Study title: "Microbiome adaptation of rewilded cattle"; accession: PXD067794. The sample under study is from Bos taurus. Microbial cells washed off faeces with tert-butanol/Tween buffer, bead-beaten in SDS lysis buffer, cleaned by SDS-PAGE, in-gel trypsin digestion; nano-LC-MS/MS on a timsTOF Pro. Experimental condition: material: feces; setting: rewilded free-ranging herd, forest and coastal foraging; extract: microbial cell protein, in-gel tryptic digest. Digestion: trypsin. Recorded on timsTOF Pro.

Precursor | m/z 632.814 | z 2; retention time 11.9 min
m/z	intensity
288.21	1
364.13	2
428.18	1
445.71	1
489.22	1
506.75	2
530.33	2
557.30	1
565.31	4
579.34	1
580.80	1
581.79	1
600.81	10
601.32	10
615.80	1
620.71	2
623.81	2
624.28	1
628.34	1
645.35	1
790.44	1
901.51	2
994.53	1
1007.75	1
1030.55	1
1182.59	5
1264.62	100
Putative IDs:
* SM(ox)EQKDIELR 0.90
Modified residues: oxidation on M2
Molecular formula: C51H89N15O20S
Monoisotopic mass: 1263.6129 Da
Intensity explained: 82%
Cleavages seen: 5 of 9
Source protein: Complement component C9 (C9, Q3MHN2)
Protein positions: 371-380
Ions assigned:
288.21	1	none
364.13	2	none
428.18	1	b4-CH4SO
445.71	1	none
489.22	1	b8++
506.75	2	none
530.33	2	y4
557.30	1	none
565.31	4	none
579.34	1	none
580.80	1	none
581.79	1	none
600.81	10	parent-CH4SO++
601.32	10	parent-CH4SO++ 13C
615.80	1	none
620.71	2	none
623.81	2	parent-H2O++
624.28	1	none
628.34	1	y5-NH3
645.35	1	y5
790.44	1	none
901.51	2	y7
994.53	1	none
1007.75	1	none
1030.55	1	y8
1182.59	5	none
1264.62	100	parent